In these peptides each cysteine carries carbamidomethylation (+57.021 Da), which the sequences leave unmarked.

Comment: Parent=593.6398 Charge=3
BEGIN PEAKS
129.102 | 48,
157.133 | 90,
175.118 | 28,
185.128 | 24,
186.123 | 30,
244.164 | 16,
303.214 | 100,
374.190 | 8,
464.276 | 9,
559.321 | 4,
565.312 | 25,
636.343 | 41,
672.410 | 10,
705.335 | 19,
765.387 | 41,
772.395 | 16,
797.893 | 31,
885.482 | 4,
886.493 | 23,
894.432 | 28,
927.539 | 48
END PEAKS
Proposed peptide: ALGKWSELEEAFDKR [99%]
Calculated mass: 1777.8999 Da; Error: -1.3 ppm; Matched intensity: 75%; From protein: Polyhydroxyalkanoate granule-associated protein GA2 (PP_5007, Q88D21); Location: 84-98; Protein's organism: Pseudomonas putida
Fragment assignments:
BEGIN PEAKS
129.102 | 48 (n/a),
157.133 | 90 (a2),
175.118 | 28 (y1),
185.128 | 24 (b2),
186.123 | 30 (internal GK),
244.164 | 16 (n/a),
303.214 | 100 (y2),
374.190 | 8 (y6-H2O 2+),
464.276 | 9 (n/a),
559.321 | 4 (n/a),
565.312 | 25 (y4),
636.343 | 41 (y5),
672.410 | 10 (n/a),
705.335 | 19 (y11 2+),
765.387 | 41 (y6),
772.395 | 16 (b7),
797.893 | 31 (y13 2+),
885.482 | 4 (b8),
886.493 | 23 (n/a),
894.432 | 28 (y7),
927.539 | 48 (n/a)
END PEAKS

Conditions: Organism(s): Pseudomonas putida KT2440. The peptides come from proteins digested with trypsin. MS instrument: LTQ Orbitrap XL.